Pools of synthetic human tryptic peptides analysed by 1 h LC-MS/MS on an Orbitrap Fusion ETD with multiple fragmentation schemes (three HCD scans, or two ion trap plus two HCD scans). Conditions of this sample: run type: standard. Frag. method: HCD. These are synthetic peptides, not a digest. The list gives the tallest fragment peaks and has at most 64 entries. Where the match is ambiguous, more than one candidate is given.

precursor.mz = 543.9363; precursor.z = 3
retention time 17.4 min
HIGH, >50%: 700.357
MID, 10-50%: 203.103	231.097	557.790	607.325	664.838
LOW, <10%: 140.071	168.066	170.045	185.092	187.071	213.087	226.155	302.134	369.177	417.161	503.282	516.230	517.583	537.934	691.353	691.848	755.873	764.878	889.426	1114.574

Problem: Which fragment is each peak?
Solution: 503.282 = y4, 889.426 = y7, 1114.574 = y9, 557.790 = y9^2, 607.325 = y10^2, 664.838 = y11^2, 700.357 = y12^2, 764.878 = y13^2, 231.097 = b2, 302.134 = b3, 417.161 = b4, 516.230 = b5, 691.353 = y12-H2O^2, 691.848 = y12-NH3^2, 755.873 = y13-H2O^2, 213.087 = b2-H2O, 203.103 = a2, 537.934 = parent-H2O^3, 187.071 = internal AD, 226.155 = internal PK

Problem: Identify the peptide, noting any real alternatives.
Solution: TEADVPKEQEVQEK (confidence 99%)

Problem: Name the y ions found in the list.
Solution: y4, y7, y9, y10, y11, y12 and y13.

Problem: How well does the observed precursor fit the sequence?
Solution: theoretical_mz=543.9371; error=-1.4 ppm.

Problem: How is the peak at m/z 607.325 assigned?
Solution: The peak at m/z 607.325 comes from y10^2, that is, the last 10 residues (VPKEQEVQEK), charge 2+.

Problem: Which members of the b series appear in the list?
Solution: b2, b3, b4 and b5.